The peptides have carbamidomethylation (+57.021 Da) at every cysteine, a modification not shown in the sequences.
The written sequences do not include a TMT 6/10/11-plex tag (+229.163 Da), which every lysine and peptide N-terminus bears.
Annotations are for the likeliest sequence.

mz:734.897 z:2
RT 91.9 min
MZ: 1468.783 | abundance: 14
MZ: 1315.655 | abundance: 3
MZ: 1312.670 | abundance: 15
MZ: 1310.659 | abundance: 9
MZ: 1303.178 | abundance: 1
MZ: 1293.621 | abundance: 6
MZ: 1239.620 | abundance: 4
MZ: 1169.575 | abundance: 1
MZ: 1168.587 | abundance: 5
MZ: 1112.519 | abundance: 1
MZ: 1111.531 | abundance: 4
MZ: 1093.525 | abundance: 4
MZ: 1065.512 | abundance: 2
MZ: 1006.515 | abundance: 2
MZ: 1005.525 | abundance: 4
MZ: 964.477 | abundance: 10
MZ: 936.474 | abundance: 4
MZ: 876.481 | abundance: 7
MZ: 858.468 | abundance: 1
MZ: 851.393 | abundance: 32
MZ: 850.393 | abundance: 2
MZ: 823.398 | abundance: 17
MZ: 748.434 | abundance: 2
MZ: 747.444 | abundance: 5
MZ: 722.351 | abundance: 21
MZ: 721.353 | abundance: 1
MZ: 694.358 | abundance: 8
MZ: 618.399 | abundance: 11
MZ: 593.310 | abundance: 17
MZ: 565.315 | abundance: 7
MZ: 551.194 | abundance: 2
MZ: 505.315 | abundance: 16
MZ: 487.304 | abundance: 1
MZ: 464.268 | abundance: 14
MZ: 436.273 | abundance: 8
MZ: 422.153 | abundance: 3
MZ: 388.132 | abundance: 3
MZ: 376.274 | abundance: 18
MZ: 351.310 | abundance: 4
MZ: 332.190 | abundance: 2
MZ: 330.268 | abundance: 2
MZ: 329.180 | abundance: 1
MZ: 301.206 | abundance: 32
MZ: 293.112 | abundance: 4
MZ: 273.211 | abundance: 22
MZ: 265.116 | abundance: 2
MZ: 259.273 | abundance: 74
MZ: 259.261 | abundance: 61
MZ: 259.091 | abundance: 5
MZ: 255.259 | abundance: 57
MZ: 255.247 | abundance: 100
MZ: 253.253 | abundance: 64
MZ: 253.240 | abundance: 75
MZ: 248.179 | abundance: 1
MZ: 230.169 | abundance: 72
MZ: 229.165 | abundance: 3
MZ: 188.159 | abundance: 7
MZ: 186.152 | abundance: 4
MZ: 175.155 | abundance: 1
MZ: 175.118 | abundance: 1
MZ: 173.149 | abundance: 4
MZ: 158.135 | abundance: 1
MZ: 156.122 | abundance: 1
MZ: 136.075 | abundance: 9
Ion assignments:
  136.075 Y immonium
  230.169 whole tag
  273.211 a1
  301.206 b1
  376.274 y1
  388.132 internal EEE
  422.153 internal YEE
  436.273 a2
  464.268 b2
  487.304 y2-H2O
  505.315 y2
  551.194 internal YEEE
  565.315 a3
  593.310 b3
  618.399 y3
  694.358 a4
  722.351 b4
  747.444 y4
  823.398 a5
  851.393 b5
  858.468 y5-H2O
  876.481 y5
  964.477 b6
  1005.525 y6
  1093.525 b7
  1168.587 y7
  1468.783 parent
Peptide: AYEEEIEK (99%)
Elemental formula: C60[13C]8H107N11[15N]2O22 | Cleavages seen: 7 of 7 | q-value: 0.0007 | Source protein: 2-oxoglutarate dehydrogenase, mitochondrial (MGAL_10B090584, A0A8B6D0A9) | Species: Mytilus galloprovincialis | Neutral mass: 1467.779 Da | Residues whose order the peaks leave open: none

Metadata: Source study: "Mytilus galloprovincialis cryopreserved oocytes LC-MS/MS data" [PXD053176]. Sample origin: Mytilus galloprovincialis. Conditions of this sample: material: oocytes; multiplexed conditions: seawater control, DMSO 1.5 M, ethylene glycol 1.5 M, each cryoprotectant with flash freezing or monitored slow freezing; fraction: 1. The enzyme used for digestion was trypsin. Measurements were performed with LTQ Orbitrap Elite as the instrument.